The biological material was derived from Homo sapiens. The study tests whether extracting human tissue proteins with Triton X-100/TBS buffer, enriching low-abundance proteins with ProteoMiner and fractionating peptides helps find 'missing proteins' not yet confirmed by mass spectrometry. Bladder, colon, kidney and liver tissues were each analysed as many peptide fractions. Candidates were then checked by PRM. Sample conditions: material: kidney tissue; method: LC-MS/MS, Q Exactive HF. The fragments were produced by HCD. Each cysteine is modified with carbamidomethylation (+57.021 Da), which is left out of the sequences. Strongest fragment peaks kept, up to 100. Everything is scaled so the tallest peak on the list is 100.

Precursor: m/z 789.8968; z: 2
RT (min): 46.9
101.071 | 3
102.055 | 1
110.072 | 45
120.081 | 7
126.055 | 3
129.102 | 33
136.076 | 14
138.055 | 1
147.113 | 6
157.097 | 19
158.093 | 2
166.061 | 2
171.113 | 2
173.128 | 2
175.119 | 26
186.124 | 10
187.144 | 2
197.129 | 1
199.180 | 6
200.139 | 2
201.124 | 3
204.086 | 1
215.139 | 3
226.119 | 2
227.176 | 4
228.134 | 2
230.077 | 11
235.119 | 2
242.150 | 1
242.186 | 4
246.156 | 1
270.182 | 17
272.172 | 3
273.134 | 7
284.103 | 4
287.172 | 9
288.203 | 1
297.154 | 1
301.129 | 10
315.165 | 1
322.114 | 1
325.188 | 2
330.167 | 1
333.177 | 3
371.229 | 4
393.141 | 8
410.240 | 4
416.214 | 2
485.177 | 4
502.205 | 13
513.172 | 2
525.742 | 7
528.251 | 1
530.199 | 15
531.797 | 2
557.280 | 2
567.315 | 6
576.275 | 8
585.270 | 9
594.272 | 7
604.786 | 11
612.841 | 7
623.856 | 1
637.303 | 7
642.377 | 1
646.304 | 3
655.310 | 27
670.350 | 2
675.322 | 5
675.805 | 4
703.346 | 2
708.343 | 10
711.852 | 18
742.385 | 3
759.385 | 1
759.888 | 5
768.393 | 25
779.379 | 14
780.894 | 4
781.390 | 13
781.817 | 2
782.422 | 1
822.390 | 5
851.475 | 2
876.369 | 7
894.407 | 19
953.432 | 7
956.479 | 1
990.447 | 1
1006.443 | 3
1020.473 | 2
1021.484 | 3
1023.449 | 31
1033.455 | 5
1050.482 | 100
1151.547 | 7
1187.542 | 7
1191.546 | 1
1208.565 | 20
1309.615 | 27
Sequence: (carb)-LITGKEDAANNYAR 99%
Mods: carbamylation on the N-terminus; Precursor neutral mass: 1577.779 Da; Order taken from the database: N10-Y12
Assignments: 102.055 is E immonium, 129.102 is a1, 136.076 is Y immonium, 157.097 is b1, 158.093 is y1-17, 175.119 is y1, 186.124 is GK internal, 187.144 is IT-28 internal, 197.129 is IT-18 internal, 215.139 is IT internal, 242.186 is a2, 246.156 is y2, 270.182 is b2, 287.172 is TGK internal, 297.154 is GKE-18 internal, 315.165 is GKE internal, 371.229 is b3, 410.240 is b4-18, 416.214 is TGKE internal, 576.275 is y10^2+, 604.786 is y11^2+, 637.303 is y5, 646.304 is y12-18^2+, 655.310 is y12^2+, 703.346 is y13-17^2+, 708.343 is y6, 711.852 is y13^2+, 779.379 is y7, 780.894 is p-18^2+, 781.390 is p-17^2+, 894.407 is y8, 1023.449 is y9, 1151.547 is y10, 1191.546 is y11-17, 1208.565 is y11, 1309.615 is y12
Looks chimeric with: NDYHPMFFTHDR, charge 2, m/z 790.34; its peaks: 230.077 is b2, 393.141 is b3, 528.251 is y4, 530.199 is b4, 675.322 is y5, 822.390 is y6, 953.432 is y7, 1050.482 is y8, 1187.542 is y9